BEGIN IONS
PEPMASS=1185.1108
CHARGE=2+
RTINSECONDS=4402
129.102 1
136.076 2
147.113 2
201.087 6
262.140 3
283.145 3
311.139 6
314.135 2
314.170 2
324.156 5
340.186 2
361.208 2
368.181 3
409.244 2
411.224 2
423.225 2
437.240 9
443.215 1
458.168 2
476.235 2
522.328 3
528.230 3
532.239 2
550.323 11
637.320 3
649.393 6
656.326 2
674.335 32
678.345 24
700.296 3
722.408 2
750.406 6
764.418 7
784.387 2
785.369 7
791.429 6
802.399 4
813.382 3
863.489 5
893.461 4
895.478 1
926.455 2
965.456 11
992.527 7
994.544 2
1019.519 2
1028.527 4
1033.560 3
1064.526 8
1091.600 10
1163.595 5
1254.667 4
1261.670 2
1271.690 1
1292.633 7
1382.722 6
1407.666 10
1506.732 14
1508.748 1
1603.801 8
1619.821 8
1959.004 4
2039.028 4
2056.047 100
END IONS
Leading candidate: AELPPELIVDEVVYQPTDVDK
Match confidence: confident
PTMs: none
Chemical formula: C107H169N23O37
Matched intensity: 73%
Bonds covered: 17 of 20
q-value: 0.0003
Observed mass: 2368.207 Da
Order taken from the database: A1-E2, P5-E6, P16-T17
Matched peaks:
* 2056.047 = y18
* 674.335 = y6
* 1506.732 = y13
* 965.456 = y8
* 550.323 = internal PPELI
* 1407.666 = y12
* 437.240 = internal ELPP
* 1619.821 = y14
* 1064.526 = y9
* 785.369 = y7-NH3
* 1292.633 = y11
* 649.393 = internal PPELIV
* 750.406 = b7
* 201.087 = b2
* 324.156 = internal PPE
* 863.489 = b8
* 1163.595 = y10
* 2039.028 = y18-NH3
* 1959.004 = y17
* 802.399 = y7
* 1028.527 = y18++
* 528.230 = internal PTDVD
* 637.320 = b6
* 262.140 = y2
* 314.135 = internal PTD
* 656.326 = y6-H2O
* 314.170 = b3
* 147.113 = y1
* 136.076 = immonium Y
* 361.208 = y3
* 722.408 = a7
* 476.235 = y4
* 340.186 = internal ELP
* 1019.519 = y18-H2O++
* 784.387 = y7-H2O
* 411.224 = b4
* 443.215 = internal VDEV
* 129.102 = y1-H2O

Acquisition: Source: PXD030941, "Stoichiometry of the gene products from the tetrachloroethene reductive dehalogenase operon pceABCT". The protease here was trypsin. The mass spectrometer used for acquisition was Orbitrap Exploris 480.